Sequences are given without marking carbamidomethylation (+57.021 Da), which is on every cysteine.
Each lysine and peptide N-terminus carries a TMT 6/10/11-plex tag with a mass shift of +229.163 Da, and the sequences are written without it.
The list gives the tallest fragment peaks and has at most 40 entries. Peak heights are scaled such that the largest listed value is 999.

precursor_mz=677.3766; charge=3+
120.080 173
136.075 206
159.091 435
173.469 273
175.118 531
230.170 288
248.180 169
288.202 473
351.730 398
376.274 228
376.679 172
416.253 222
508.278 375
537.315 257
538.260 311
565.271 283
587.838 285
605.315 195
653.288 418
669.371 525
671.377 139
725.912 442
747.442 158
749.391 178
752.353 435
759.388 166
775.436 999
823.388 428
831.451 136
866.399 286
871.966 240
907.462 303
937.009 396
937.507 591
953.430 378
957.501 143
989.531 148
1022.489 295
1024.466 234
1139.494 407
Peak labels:
y1: 175.12
y2: 288.20
y7: 957.50
b2 2+: 351.73
b3 2+: 416.25
b5 2+: 537.32
b6 2+: 587.84
b7 2+: 669.37
b8 2+: 725.91
b10 2+: 871.97
prec-H2O 3+: 671.38
imm(Y): 136.08
tag ion: 230.17
ID: KN[Deamidated]ELETYIYELR, probability 0.99
Explained intensity: 33%; Source protein: Uncharacterized protein (CTHT_0029880, G0S8H3); Position in protein: 598-609; Protein's organism: Chaetomium thermophilum; Measured neutral mass: 2029.108 Da; Order not fixed by the main ion series: K1-N2, L4-E5, Y9-E10

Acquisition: The sample derives from Thermochaetoides thermophila. Protein cleavage by trypsin. Spectra were recorded on Q Exactive Plus using HCD fragmentation.